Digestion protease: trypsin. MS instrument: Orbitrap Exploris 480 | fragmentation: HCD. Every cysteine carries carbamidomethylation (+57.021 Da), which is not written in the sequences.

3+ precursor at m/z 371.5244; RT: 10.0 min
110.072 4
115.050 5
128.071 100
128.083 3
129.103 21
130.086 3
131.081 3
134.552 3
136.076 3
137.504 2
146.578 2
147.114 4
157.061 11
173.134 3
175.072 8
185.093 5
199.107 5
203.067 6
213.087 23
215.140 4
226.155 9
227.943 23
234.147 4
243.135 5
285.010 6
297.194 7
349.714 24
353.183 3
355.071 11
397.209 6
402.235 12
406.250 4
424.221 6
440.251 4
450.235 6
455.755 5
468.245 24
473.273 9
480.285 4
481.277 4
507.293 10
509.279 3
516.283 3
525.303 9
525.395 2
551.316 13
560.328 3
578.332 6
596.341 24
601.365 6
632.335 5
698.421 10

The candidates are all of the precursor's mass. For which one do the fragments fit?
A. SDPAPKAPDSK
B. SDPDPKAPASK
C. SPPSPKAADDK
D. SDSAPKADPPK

SDPDPKAPASK (B). b and y ions with a match: 4 for A, 9 for B, 2 for C and 3 for D.

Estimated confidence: 0.99
Fragment assignments: 129.10 is y1-H2O, 130.09 is y1-NH3, 147.11 is y1, 175.07 is a2, 203.07 is b2, 234.15 is y2, 349.71 is y7²⁺, 402.24 is y4, 455.76 is y9²⁺, 473.27 is y5, 601.37 is y6, 698.42 is y7